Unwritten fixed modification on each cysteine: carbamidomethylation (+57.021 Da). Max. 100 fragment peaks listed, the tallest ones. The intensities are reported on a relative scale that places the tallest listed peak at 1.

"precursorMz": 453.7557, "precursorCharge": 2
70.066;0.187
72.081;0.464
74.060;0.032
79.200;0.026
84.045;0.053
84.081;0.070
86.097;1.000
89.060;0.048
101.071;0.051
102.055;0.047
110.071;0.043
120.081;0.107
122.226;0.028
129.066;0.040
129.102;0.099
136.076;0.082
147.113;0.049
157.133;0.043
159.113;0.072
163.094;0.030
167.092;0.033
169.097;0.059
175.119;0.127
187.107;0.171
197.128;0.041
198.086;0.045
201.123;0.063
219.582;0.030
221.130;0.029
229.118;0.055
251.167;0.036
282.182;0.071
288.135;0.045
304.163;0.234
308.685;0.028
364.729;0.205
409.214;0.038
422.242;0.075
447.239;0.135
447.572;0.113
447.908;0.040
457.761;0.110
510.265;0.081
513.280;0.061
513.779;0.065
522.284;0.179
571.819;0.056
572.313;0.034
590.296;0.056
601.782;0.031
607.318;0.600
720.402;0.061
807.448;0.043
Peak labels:
ion	m/z
y1 +R	175.119
y3 +SF	409.214
y4 +T	510.265
y5 +P	607.318
y5(2+)	304.163
y6 +L	720.402
b2 +VS	187.107
y5-NH3	590.296
b2-H2O	169.097
b3-H2O	282.182
a2	159.113
int. SL	201.123
imm. P	70.066
imm. V	72.081
imm. T	74.060
imm. L/I	86.097
imm. F	120.081
Proposed sequence: VSLPTSFR (confidence 0.99)
Formula: C41H67N11O12
Calculated mass: 905.4971 Da
Intensity explained: 61%
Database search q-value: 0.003
Residues whose order the peaks leave open: V1-S2, S6-F7

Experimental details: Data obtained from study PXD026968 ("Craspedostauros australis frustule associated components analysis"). The biological material was derived from Craspedostauros australis. Experimental condition: material: frustule (cell wall) extract. Protein cleavage by trypsin. These spectra were measured on Q Exactive HF.